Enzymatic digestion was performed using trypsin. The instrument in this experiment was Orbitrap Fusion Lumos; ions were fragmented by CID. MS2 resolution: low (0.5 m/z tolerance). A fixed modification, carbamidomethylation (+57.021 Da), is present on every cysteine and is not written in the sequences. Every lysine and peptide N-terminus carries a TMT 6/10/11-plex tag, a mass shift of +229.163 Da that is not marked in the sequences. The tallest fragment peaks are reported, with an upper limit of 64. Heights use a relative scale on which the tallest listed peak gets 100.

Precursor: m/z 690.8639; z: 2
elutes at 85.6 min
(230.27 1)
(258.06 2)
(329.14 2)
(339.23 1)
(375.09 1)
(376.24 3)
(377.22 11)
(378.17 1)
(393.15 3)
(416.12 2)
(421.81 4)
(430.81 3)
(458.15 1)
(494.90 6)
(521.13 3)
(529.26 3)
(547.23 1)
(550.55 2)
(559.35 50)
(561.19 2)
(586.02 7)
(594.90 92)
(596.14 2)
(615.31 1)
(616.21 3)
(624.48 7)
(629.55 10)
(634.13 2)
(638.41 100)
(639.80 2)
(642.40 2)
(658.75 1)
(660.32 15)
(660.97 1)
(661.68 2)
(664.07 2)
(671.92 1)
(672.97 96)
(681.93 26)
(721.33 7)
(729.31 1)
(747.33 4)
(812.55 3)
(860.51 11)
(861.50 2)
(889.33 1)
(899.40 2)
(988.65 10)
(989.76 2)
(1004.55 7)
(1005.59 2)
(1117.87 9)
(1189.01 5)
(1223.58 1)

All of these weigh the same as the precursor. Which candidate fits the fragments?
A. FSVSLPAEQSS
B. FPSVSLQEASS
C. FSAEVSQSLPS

B (FPSVSLQEASS).

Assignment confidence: 0.99
Annotation: 681.93 (p-H2O 2+); 660.32 (b4); 377.22 (b1); 860.51 (b6); 988.65 (b7); 1117.87 (b8); 721.33 (y7); 1004.55 (y10); 747.33 (b5); 521.13 (y5); 616.21 (y6-H2O); 393.15 (y4); 1005.59 (y10 isotope); 861.50 (b6 isotope); 634.13 (y6); 989.76 (b7 isotope); 378.17 (b1 isotope)